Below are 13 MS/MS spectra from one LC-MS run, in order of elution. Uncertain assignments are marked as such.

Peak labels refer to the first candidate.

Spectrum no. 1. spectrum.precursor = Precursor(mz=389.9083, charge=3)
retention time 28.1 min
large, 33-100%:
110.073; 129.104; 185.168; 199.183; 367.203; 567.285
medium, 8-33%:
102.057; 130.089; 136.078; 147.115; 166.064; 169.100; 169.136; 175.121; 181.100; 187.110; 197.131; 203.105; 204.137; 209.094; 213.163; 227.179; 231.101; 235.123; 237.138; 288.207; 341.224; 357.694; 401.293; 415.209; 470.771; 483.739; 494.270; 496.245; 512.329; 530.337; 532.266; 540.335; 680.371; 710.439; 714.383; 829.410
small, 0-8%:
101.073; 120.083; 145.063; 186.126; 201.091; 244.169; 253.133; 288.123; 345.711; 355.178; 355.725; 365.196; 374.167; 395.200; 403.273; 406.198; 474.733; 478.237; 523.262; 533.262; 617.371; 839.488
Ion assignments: [(102.057, "imm. E"), (110.073, "imm. H"), (129.104, "y1-H2O"), (130.089, "y1-NH3"), (147.115, "y1"), (199.183, "a2"), (227.179, "b2"), (355.725, "y7++"), (403.273, "y4"), (470.771, "y9++"), (540.335, "y5"), (710.439, "y7"), (839.488, "y8")]
Putative peptide: LLTEGIHAGKK selected as M+1
Reliability: fairly confident
Theoretical neutral mass: 1165.6819 Da
From protein: UvrABC system protein B (uvrB, A0A2R8A0T5)
Order taken from the database: G5-I6, A8-K10

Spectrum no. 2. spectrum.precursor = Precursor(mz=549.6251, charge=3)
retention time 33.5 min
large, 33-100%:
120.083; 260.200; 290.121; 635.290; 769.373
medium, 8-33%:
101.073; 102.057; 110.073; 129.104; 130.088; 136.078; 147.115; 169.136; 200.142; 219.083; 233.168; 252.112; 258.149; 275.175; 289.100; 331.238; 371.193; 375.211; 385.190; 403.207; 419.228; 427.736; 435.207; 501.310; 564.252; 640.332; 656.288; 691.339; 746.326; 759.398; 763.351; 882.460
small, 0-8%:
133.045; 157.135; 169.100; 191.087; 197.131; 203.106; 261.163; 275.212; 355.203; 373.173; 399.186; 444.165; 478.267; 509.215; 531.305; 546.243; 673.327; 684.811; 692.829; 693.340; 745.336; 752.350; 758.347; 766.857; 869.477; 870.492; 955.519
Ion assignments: [(102.057, "imm. E"), (129.104, "y1-H2O"), (130.088, "y1-NH3"), (136.078, "imm. Y"), (147.115, "y1"), (275.212, "y2"), (478.267, "y8++"), (501.310, "y4"), (673.327, "b6-H2O"), (691.339, "b6"), (759.398, "y6"), (955.519, "y8")]
Putative peptide: YPVTETPVEEPEKK selected as M+1
Reliability: leaning

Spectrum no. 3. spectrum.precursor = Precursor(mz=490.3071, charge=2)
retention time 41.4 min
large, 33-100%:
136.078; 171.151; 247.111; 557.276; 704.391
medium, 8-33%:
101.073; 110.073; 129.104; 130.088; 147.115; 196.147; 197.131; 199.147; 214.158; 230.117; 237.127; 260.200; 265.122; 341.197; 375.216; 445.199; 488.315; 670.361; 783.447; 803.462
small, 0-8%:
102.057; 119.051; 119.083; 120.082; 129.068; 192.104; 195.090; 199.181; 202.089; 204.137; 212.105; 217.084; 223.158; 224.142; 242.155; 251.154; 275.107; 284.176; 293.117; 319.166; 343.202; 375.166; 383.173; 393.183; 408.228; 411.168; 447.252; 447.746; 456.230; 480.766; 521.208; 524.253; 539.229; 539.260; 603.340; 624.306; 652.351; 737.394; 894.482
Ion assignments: no assignments
Putative peptide: no reliable match

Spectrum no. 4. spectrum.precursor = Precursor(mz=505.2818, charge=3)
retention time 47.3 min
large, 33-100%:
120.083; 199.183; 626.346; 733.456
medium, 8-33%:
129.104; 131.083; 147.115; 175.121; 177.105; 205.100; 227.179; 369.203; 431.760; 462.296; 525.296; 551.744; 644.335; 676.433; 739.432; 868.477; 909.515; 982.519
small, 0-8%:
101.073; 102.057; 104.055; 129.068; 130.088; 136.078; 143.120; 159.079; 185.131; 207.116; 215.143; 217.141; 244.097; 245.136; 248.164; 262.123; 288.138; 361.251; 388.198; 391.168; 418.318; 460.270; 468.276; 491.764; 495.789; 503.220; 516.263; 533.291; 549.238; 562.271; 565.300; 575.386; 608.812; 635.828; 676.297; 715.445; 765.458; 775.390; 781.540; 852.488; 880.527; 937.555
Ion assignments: [(102.057, "imm. E"), (120.083, "imm. F"), (131.083, "internal AS-CO"), (159.079, "internal AS"), (175.121, "y1"), (185.131, "internal IA"), (199.183, "a2"), (215.143, "internal IT"), (227.179, "b2"), (244.097, "internal NE"), (262.123, "internal FN"), (369.203, "y3"), (391.168, "internal FNE"), (468.276, "y4"), (491.764, "y9++"), (525.296, "y5"), (565.300, "y10++"), (608.812, "y11++"), (626.346, "y6"), (644.335, "y12++"), (739.432, "y7"), (868.477, "y8"), (982.519, "y9")]
Putative peptide: IIASFNEITGVGHR
Reliability: confident
Theoretical neutral mass: 1512.8049 Da
From protein: Acetate kinase (ackA, A0A2R8A1N6)
Order taken from the database: G12-H13

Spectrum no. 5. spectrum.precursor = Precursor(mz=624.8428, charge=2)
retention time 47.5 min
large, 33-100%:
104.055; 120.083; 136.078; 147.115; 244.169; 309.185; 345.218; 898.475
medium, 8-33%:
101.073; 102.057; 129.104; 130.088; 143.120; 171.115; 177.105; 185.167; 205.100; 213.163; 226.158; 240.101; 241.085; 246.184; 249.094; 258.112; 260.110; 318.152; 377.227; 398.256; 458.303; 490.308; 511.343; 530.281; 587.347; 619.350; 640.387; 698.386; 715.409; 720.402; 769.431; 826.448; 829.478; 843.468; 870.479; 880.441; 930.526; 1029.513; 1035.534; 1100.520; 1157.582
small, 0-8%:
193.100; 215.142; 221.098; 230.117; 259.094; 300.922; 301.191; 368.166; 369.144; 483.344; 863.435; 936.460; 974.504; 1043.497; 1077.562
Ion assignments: [(102.057, "imm. E"), (104.055, "imm. M"), (129.104, "y1-H2O"), (130.088, "y1-NH3"), (143.120, "a2"), (147.115, "y1"), (171.115, "b2"), (318.152, "b3"), (530.281, "y9-H2O++"), (829.478, "y7"), (930.526, "y8"), (1077.562, "y9")]
Putative peptide: GIM[+15.9949]TPLETIEK selected as M+1
Reliability: leaning

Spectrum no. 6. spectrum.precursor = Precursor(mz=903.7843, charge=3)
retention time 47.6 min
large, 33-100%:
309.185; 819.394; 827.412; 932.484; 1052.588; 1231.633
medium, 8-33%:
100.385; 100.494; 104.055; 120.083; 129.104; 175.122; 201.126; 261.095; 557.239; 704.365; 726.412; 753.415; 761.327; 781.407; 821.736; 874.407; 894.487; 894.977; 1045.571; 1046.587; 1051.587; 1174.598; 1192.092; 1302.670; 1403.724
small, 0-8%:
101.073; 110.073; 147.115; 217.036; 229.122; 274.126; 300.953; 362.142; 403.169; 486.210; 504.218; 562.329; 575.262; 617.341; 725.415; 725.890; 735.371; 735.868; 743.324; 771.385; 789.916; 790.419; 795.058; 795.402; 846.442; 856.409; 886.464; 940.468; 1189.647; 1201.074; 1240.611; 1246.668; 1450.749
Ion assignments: [(101.073, "imm. Q"), (110.073, "imm. H"), (120.083, "imm. F"), (129.104, "y1-H2O"), (147.115, "y1"), (201.126, "a2"), (229.122, "b2"), (795.058, "y23+++"), (827.412, "y24+++"), (940.468, "y9"), (1192.092, "y23++"), (1231.633, "b11"), (1240.611, "y24++")]
Putative peptide: DLPPTTTYQTITGGNHAGFGSYGPQK selected as M+1
Reliability: tentative

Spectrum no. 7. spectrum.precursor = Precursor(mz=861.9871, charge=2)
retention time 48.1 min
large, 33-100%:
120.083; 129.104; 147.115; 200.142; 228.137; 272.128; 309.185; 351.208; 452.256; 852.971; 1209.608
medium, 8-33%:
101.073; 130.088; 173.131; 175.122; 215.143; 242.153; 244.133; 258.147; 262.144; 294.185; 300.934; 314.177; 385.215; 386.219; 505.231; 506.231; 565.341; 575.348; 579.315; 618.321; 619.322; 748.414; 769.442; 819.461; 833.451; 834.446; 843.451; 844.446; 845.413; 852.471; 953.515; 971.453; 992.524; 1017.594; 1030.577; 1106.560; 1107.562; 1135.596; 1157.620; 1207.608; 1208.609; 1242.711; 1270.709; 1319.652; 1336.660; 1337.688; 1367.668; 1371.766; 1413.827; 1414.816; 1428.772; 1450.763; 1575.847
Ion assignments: [(101.073, "imm. Q"), (120.083, "imm. F"), (129.104, "y1-H2O"), (130.088, "y1-NH3"), (147.115, "y1"), (200.142, "a2"), (228.137, "b2"), (294.185, "y2"), (351.208, "y3"), (452.256, "y4"), (565.341, "y5"), (579.315, "b10++"), (769.442, "b7"), (852.471, "prec-H2O++"), (852.971, "prec-NH3++"), (953.515, "y8"), (1157.620, "b10"), (1242.711, "a11"), (1270.709, "b11"), (1371.766, "b12"), (1428.772, "b13"), (1575.847, "b14")]
Putative peptide: NLNASLRPYQITGFK selected as M+1
Reliability: confident
Theoretical neutral mass: 1720.9261 Da
From protein: Helicase SNF2 (CKN69_09400, A0A7Z8CYR9)
Order taken from the database: N1-L2, N3-R7, P8-Q10

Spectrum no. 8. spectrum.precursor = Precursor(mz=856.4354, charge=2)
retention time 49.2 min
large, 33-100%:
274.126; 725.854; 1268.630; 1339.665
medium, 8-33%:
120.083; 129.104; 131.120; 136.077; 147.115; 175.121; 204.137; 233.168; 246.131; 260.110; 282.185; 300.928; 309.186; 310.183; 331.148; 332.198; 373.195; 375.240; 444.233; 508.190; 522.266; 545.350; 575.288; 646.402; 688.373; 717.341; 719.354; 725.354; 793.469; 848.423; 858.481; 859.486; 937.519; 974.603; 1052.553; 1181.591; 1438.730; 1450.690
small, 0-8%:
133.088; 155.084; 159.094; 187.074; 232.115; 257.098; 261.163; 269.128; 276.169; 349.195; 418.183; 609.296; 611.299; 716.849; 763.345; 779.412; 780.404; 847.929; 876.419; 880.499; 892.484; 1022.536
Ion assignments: [(120.083, "imm. F"), (175.121, "y1"), (246.131, "a2"), (274.126, "b2"), (276.169, "y2"), (331.148, "internal C[+57.0215]VA"), (373.195, "b3"), (375.240, "y3"), (418.183, "internal C[+57.0215]VAS"), (444.233, "b4"), (545.350, "y5"), (646.402, "y6"), (793.469, "y7"), (880.499, "y8"), (937.519, "y9"), (1052.553, "y10"), (1181.591, "y11"), (1268.630, "y12"), (1339.665, "y13"), (1438.730, "y14")]
Putative peptide: IC[+57.0215]VASEDGSFTGIVTR
Reliability: confident
Theoretical neutral mass: 1710.8247 Da
Order taken from the database: I1-C2, G12-I13

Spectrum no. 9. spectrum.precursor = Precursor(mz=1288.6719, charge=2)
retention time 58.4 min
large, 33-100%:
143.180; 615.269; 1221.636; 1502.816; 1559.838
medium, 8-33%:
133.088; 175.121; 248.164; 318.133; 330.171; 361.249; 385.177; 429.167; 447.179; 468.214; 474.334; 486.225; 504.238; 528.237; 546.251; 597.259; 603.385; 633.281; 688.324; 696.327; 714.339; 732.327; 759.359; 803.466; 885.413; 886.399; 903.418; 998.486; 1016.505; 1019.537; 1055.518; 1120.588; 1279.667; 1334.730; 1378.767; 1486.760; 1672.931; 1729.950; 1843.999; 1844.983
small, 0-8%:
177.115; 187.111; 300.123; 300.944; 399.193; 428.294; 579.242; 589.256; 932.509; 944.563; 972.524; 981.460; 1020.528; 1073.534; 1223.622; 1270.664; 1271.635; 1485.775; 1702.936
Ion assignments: [(187.111, "b2"), (248.164, "y2"), (300.123, "internal SET-H2O"), (318.133, "internal SET"), (330.171, "internal TEV"), (361.249, "y3"), (385.177, "b4-H2O"), (447.179, "internal SETE"), (474.334, "y4"), (486.225, "b5-H2O"), (504.238, "b5"), (603.385, "y5"), (615.269, "b6-H2O"), (633.281, "b6"), (714.339, "b7-H2O"), (803.466, "y7"), (885.413, "b9-H2O"), (886.399, "b9-NH3"), (903.418, "b9"), (932.509, "y8"), (998.486, "b10-H2O"), (1016.505, "b10"), (1019.537, "y9"), (1055.518, "b11-H2O"), (1073.534, "b11"), (1120.588, "y10"), (1221.636, "y11"), (1223.622, "b13-H2O"), (1279.667, "prec-NH3++"), (1334.730, "y12"), (1485.775, "y14-NH3"), (1502.816, "y14"), (1559.838, "y15"), (1672.931, "y16"), (1729.950, "y17"), (1843.999, "y18")]
Putative peptide: SVSETEVNGLGPAITTSEAEELLTK selected as M+1
Reliability: confident
Theoretical neutral mass: 2574.2912 Da
From protein: Tagatose-6-phosphate kinase (pfkB, A0A7Z8CY49)
Order taken from the database: S1-V2, S3-T5, P12-A13, A19-E20, T24-K25

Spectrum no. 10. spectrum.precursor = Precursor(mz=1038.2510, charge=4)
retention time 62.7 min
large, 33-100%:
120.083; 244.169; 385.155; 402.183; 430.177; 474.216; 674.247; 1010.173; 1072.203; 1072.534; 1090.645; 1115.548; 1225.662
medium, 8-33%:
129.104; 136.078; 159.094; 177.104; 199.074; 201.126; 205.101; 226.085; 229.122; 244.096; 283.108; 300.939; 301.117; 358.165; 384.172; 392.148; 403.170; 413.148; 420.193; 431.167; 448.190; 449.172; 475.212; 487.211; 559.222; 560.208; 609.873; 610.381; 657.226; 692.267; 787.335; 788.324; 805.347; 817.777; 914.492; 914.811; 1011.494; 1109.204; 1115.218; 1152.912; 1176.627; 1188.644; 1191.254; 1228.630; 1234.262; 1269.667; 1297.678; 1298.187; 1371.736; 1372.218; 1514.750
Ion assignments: [(120.083, "imm. F"), (129.104, "y1-H2O"), (136.078, "imm. Y"), (159.094, "imm. W"), (177.104, "internal GF-CO"), (201.126, "internal DI-CO"), (205.101, "internal GF"), (226.085, "b2-H2O"), (229.122, "internal DI"), (244.096, "b2"), (244.169, "y2"), (283.108, "b3-H2O"), (301.117, "b3"), (358.165, "internal EDI"), (392.148, "internal FED"), (420.193, "a4"), (430.177, "b4-H2O"), (431.167, "b4-NH3"), (448.190, "b4"), (449.172, "internal GFED"), (487.211, "internal EDIE"), (559.222, "b5-H2O"), (560.208, "b5-NH3"), (609.873, "y10++"), (674.247, "b6-H2O"), (692.267, "b6"), (787.335, "b7-H2O"), (788.324, "b7-NH3"), (805.347, "b7"), (914.492, "y24+++"), (1010.173, "y27+++"), (1072.203, "y28+++"), (1072.534, "y28+++ M+1"), (1090.645, "y9"), (1115.218, "y29+++"), (1115.548, "y29+++ M+1"), (1152.912, "y30+++"), (1191.254, "y31+++"), (1225.662, "y21++"), (1234.262, "y32+++"), (1297.678, "y23++"), (1298.187, "y23++ M+1"), (1514.750, "y27++")]
Putative peptide: ENGFEDIEWGDDFGSPHETFIASSFDKPVFILNYPK selected as M+2
Reliability: fairly confident
Theoretical neutral mass: 4146.9163 Da
From protein: Asparagine--tRNA ligase (asnS, A0AAW8RH71)
Order taken from the database: E1-N2, G10-D12, G14-S15, P16-D26, P28-Y34, P35-K36

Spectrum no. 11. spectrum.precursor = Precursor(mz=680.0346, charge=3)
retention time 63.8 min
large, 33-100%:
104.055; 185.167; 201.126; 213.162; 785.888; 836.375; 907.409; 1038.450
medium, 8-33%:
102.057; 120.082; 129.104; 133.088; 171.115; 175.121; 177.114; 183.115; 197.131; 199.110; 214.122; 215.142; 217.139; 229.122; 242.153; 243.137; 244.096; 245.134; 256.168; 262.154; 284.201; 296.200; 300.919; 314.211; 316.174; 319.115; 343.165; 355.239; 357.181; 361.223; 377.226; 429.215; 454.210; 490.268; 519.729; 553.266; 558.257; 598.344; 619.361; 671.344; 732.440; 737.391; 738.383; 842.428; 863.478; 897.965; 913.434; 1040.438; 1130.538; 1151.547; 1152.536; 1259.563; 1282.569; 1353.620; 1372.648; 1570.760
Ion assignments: [(102.057, "a1"), (104.055, "imm. M"), (215.142, "a2"), (243.137, "b2"), (377.226, "y3"), (732.440, "y6"), (863.478, "y7"), (913.434, "b8-H2O")]
Putative peptide: ELSQTKEDLEMLLEMVK selected as M+2
Reliability: doubtful

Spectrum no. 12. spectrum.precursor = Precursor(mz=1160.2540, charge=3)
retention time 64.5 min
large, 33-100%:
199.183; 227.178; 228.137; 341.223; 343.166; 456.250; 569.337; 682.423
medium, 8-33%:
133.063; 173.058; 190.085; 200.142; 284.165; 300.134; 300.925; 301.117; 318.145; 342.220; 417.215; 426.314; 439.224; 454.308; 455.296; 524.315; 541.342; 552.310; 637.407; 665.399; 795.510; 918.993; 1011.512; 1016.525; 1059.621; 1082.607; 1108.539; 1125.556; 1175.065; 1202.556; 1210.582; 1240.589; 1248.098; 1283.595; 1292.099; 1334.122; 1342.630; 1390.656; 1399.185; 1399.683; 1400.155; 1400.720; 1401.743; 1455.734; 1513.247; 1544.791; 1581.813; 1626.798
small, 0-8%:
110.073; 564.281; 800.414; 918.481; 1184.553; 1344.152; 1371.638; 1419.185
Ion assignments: [(110.073, "imm. H"), (133.063, "y1"), (173.058, "y2-NH3"), (190.085, "y2"), (199.183, "a2"), (200.142, "internal IN-CO"), (227.178, "b2"), (228.137, "internal IN"), (300.134, "y3-H2O"), (301.117, "y3-NH3"), (318.145, "y3"), (341.223, "b3"), (343.166, "internal NLD"), (417.215, "y4"), (426.314, "a4"), (454.308, "b4"), (455.296, "internal LDLL"), (456.250, "internal INLD"), (541.342, "a5"), (552.310, "b5-NH3"), (564.281, "y5"), (569.337, "b5"), (665.399, "b6-NH3"), (682.423, "b6"), (795.510, "b7"), (800.414, "y7"), (1011.512, "y9"), (1059.621, "b9"), (1108.539, "y10-NH3"), (1125.556, "y10"), (1175.065, "y21++"), (1210.582, "y22++"), (1240.589, "y11"), (1283.595, "y23-NH3++"), (1292.099, "y23++"), (1334.122, "y24-NH3++"), (1342.630, "y24++"), (1371.638, "y12"), (1390.656, "y25-NH3++"), (1399.185, "y25++"), (1399.683, "y25++ M+1"), (1626.798, "y29++")]
Putative peptide: IINLDLLTYAGNIHNLDDVMDNPNHVFVQGN
Reliability: confident
Theoretical neutral mass: 3477.6987 Da
From protein: dTDP-glucose 4,6-dehydratase (rfbB, A0A4R9CNZ2)
Order taken from the database: G11-V19, P23-N24, H25-V26

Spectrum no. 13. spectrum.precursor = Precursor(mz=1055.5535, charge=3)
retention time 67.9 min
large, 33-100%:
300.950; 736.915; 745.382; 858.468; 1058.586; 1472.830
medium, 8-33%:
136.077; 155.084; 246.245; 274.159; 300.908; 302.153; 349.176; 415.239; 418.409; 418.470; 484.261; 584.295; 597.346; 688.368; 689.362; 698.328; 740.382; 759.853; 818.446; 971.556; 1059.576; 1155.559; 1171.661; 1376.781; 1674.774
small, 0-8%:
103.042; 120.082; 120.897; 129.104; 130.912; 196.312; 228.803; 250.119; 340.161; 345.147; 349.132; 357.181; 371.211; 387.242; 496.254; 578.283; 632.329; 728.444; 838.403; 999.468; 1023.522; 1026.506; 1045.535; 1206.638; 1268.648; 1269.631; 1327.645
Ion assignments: [(120.082, "imm. F"), (129.104, "a2"), (136.077, "imm. Y"), (155.084, "internal PG"), (349.176, "y3"), (357.181, "internal IEN"), (496.254, "b6"), (584.295, "internal PGGQMI"), (688.368, "y6"), (740.382, "b8"), (745.382, "y7"), (858.468, "y8"), (971.556, "y9"), (1026.506, "b11"), (1058.586, "y10"), (1155.559, "b12"), (1171.661, "y11"), (1268.648, "b13"), (1674.774, "b16")]
Putative peptide: GVPGGQMINTAEIENYP[+15.9949]GFLSILGPELSDK selected as M+2
Reliability: tentative
Close rivals: GVPGGQM[+15.9949]INTAEIENYPGFLSILGPELSDK selected as M+2 (doubtful)

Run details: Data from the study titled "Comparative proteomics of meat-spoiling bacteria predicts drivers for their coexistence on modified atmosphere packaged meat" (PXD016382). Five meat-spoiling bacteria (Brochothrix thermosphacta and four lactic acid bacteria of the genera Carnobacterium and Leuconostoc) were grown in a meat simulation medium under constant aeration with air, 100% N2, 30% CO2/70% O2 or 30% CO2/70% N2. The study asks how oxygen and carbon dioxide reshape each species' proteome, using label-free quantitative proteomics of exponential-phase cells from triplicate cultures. The sample: material: bacterial cells; medium: meat simulation medium; time: exponential growth phase. The peptides result from digestion with trypsin. Instrument: Q Exactive HF-X, HCD.